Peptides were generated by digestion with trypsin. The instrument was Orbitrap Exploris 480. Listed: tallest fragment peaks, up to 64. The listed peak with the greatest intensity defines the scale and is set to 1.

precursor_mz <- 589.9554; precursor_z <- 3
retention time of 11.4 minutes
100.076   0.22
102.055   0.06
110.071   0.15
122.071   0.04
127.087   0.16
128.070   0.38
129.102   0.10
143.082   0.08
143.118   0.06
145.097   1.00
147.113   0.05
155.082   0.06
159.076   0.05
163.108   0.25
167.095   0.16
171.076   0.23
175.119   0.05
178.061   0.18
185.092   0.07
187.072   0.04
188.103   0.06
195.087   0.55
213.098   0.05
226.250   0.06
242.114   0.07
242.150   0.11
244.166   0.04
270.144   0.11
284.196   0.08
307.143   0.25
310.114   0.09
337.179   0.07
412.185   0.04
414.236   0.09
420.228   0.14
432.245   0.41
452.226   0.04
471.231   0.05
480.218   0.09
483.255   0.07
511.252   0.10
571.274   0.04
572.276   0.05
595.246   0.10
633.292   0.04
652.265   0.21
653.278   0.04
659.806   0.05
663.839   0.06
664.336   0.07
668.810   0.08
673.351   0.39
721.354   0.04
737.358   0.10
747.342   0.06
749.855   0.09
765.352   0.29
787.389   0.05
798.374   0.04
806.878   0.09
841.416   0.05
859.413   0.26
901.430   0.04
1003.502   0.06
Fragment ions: -
Peptide: no peptide assigned